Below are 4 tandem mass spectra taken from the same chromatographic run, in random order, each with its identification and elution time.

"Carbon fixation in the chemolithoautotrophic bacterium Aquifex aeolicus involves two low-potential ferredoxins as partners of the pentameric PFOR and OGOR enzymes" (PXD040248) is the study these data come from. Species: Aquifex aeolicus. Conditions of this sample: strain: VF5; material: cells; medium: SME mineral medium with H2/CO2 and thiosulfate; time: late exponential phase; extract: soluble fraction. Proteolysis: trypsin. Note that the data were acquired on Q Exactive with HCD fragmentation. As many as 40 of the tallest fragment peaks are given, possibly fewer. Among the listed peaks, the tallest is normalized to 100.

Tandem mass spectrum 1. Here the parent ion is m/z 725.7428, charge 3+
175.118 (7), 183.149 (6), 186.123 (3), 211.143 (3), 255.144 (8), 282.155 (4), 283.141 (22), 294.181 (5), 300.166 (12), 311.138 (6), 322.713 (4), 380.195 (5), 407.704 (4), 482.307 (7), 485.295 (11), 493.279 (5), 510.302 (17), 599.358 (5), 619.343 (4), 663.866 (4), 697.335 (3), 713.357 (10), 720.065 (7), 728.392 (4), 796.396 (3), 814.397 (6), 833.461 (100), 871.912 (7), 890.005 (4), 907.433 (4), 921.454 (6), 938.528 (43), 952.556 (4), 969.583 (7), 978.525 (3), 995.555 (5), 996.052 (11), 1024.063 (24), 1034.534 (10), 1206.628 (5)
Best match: KGNPIPIEEVEPVESILRR
How sure: firm
Peak labels:
- y1, 175.118
- y5++, 322.713
- y8, 969.583
- y8++, 485.295
- y11++, 663.866
- y12++, 728.392
- y14++, 833.461
- y15++, 890.005
- y16++, 938.528
- y17++, 995.555
- y18++, 1024.063
- b2, 186.123
- b3, 300.166
- b5, 510.302
- b9, 978.525
- b11, 1206.628
- y8-NH3, 952.556
- b3-H2O, 282.155
- b3-NH3, 283.141
- b4-NH3, 380.195
- b5-NH3, 493.279
- a5, 482.307
- prec-NH3+++, 720.065
- internal-PI-CO, 183.149
- internal-PI, 211.143
- internal-PIEEVE, 697.335
- y17++ isotope, 996.052
Eluted at 120.4 min

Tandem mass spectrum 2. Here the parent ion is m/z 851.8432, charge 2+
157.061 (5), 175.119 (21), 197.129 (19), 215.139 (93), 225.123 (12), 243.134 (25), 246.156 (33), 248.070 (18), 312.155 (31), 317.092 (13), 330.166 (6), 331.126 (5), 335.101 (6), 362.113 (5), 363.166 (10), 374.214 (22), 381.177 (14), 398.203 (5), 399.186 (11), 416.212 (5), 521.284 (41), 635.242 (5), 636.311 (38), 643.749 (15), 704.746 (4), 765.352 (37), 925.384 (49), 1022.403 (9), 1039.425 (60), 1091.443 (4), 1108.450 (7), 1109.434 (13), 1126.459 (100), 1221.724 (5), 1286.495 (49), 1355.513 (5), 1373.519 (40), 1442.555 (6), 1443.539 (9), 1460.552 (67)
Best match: EISSC[+57.0215]SNC[+57.0215]EDFQAR
How sure: firm
Peak labels:
- y1, 175.119
- y2, 246.156
- y3, 374.214
- y4, 521.284
- y5, 636.311
- y6, 765.352
- y7, 925.384
- y8, 1039.425
- y9, 1126.459
- y10, 1286.495
- y10++, 643.749
- y11, 1373.519
- y12, 1460.552
- b2, 243.134
- b3, 330.166
- y8-NH3, 1022.403
- y9-H2O, 1108.450
- y9-NH3, 1109.434
- y10-NH3++, 635.242
- y11-H2O, 1355.513
- y12-H2O, 1442.555
- y12-NH3, 1443.539
- b2-H2O, 225.123
- b3-H2O, 312.155
- b4-H2O, 399.186
- a2, 215.139
- internal-SC[+57.0215], 248.070
- internal-SSC[+57.0215]-H2O, 317.092
- internal-SSC[+57.0215], 335.101
- internal-C[+57.0215]SN, 362.113
Eluted at 55.2 min

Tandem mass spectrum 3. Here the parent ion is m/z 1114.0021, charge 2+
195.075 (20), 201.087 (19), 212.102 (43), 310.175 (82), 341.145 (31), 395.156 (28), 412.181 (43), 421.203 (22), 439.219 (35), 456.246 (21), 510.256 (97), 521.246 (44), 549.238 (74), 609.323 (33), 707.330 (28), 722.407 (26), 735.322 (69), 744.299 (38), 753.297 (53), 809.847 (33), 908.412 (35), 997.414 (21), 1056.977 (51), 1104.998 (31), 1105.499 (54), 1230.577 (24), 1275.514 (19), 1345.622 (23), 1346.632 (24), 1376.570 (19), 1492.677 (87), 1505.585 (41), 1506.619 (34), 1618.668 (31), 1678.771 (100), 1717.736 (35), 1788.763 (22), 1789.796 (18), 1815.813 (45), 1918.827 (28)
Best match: NPEAHWFDDYTELVAEYK
How sure: firm
Peak labels:
- y2, 310.175
- y3, 439.219
- y4, 510.256
- y5, 609.323
- y6, 722.407
- y10, 1230.577
- y11, 1345.622
- y12, 1492.677
- y13, 1678.771
- y14, 1815.813
- y14++, 908.412
- y17++, 1056.977
- b2, 212.102
- b3, 341.145
- b4, 412.181
- b5, 549.238
- b6, 735.322
- b8, 997.414
- b10, 1275.514
- b11, 1376.570
- b12, 1505.585
- b12++, 753.297
- b13, 1618.668
- b13++, 809.847
- b14, 1717.736
- b15, 1788.763
- y3-H2O, 421.203
- b2-NH3, 195.075
- b4-NH3, 395.156
- b12-H2O++, 744.299
- a5, 521.246
- prec-H2O++, 1104.998
- prec-NH3++, 1105.499
- internal-EA, 201.087
- y11 isotope, 1346.632
Eluted at 134.5 min

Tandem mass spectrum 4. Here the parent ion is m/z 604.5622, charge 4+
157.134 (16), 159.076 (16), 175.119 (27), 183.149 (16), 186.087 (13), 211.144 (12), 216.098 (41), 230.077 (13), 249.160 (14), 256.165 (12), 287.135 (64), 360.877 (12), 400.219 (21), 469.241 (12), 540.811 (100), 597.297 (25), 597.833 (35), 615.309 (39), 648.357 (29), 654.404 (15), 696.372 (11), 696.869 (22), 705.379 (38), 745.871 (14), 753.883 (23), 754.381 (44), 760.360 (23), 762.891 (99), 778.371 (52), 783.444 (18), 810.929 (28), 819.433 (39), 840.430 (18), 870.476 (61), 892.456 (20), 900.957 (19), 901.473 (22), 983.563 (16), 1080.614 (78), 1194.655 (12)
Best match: TGQLSQYLDNTNPLSELTHKR
How sure: firm
Peak labels:
- y1, 175.119
- y5, 654.404
- y6, 783.444
- y7, 870.476
- y8, 983.563
- y9, 1080.614
- y9++, 540.811
- y9+++, 360.877
- y10, 1194.655
- y10++, 597.833
- y11++, 648.357
- y12++, 705.379
- y13++, 762.891
- y14++, 819.433
- y15++, 900.957
- b2, 159.076
- b3, 287.135
- b4, 400.219
- b6, 615.309
- b7, 778.371
- y12-H2O++, 696.372
- y12-NH3++, 696.869
- y13-H2O++, 753.883
- y13-NH3++, 754.381
- y15-NH3++, 892.456
- b5-H2O, 469.241
- b6-H2O, 597.297
- b7-H2O, 760.360
- internal-PL-CO, 183.149
- internal-GQ, 186.087
- internal-PL, 211.144
- internal-SQ, 216.098
- internal-DN, 230.077
Eluted at 121.9 min